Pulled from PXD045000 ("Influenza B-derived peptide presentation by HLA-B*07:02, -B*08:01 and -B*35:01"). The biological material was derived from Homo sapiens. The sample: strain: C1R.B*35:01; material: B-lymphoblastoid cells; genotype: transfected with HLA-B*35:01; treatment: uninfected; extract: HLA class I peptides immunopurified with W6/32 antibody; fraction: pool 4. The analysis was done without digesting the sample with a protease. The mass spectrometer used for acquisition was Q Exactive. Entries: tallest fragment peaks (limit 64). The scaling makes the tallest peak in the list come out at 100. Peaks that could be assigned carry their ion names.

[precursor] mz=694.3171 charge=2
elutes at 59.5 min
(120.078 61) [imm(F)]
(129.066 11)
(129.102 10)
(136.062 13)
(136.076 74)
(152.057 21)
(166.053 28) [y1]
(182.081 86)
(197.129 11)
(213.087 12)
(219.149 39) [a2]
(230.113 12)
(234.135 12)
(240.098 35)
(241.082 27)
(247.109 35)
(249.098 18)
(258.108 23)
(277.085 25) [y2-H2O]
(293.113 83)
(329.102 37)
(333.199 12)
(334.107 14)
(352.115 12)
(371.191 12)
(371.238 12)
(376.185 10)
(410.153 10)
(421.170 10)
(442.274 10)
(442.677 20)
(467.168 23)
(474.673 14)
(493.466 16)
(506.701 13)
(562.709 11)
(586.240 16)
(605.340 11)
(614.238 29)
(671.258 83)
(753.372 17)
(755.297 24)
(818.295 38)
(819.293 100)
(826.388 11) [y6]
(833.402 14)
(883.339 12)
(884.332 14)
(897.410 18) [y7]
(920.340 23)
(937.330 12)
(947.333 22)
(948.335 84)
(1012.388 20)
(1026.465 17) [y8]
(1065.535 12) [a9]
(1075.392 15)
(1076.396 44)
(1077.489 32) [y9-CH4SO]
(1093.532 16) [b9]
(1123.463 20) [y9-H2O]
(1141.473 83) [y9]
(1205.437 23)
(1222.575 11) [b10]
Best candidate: VFDEADRLFEM(+15.99)
How sure: almost certain
Competing matches: none
Theoretical neutral mass: 1386.6126 Da
Precursor error: +5.1 ppm
Share of listed intensity explained: 22%
Bonds covered: 6 of 10
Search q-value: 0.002
Protein match: ATP-dependent RNA helicase DDX54 (DDX54, Q8TDD1)
Protein's organism: Homo sapiens
Observed mass: 1386.620 Da